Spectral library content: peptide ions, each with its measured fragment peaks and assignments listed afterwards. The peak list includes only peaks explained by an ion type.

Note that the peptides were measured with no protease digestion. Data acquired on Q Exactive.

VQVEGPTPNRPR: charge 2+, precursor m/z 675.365
[175.119,57][y1]  [200.140,35][a2]  [211.108,201][b2-NH3]  [228.134,747][b2]
[272.172,230][y2]  [327.203,201][b3]  [357.176,32][int(QVE)]  [414.199,34][int(QVEG)]
[419.238,51][y7^2+]  [447.750,1000][y8^2+]  [512.270,59][y9^2+]  [561.805,203][y10^2+]
[622.342,194][y5-NH3]  [625.836,210][y11^2+]  [639.369,115][y5]  [666.363,61][prec-H2O^2+]
[666.859,242][prec-NH3^2+]  [820.443,214][y7-NH3]  [837.468,144][y7]  [877.466,354][y8-NH3]
[894.492,216][y8]  [1005.529,46][y9-H2O]  [1006.509,247][y9-NH3]  [1023.532,145][y9]
[1078.570,164][b10]  [1105.578,344][y10-NH3]  [1122.608,223][y10]
P(correct): 0.90

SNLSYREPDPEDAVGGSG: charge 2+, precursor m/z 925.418
[145.061,142][y2-H2O]  [157.097,126][int(VG)]  [163.072,51][y2]  [185.056,37][b2-NH3]
[185.092,56][int(PD-CO)]  [202.082,588][b2]  [213.087,60][int(PD)]  [259.104,247][y4-H2O]
[315.166,154][b3]  [342.130,253][int(EPD)]  [376.183,67][y5]  [413.167,218][int(PEDA)]
[512.235,49][int(PEDAV)]  [554.209,76][int(PDPED)]  [693.799,194][b12-NH3^2+]  [702.307,171][b12^2+]
[721.363,180][b6]  [728.821,72][b13-H2O^2+]  [737.825,201][b13^2+]  [788.348,158][y9]
[850.403,201][b7]  [1045.458,63][b9-NH3]  [1062.485,1000][b9]  [1288.585,66][b11]
[1403.620,282][b12]  [1474.647,297][b13]
P(correct): 0.99